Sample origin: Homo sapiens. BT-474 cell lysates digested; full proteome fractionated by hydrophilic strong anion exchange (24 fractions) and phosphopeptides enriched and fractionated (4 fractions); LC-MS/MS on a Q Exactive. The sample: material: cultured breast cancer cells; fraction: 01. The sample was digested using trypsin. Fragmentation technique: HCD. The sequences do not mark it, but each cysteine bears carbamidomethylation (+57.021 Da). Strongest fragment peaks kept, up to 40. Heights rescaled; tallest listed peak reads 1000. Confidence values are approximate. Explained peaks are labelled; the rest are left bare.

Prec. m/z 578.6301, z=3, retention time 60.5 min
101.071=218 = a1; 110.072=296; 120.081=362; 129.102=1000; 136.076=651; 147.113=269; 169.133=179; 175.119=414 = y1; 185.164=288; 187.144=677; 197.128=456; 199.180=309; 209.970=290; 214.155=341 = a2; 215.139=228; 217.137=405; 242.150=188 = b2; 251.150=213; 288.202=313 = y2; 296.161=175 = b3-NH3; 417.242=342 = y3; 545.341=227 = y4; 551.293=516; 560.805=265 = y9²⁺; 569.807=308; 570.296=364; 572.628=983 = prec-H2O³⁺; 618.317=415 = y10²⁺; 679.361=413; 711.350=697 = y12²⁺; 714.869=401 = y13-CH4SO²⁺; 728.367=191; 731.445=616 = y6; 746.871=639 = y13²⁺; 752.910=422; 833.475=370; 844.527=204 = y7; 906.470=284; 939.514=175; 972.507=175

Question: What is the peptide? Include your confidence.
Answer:
#1 QLAGEDM(ox)EISVKELR [confident]

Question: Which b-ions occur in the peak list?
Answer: b2.

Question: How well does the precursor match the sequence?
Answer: The mass error is +1.1 ppm, as the calculated m/z is 578.6295.

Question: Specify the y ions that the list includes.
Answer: y1, y2, y3, y4, y6, y7, y9, y10, y12 and y13.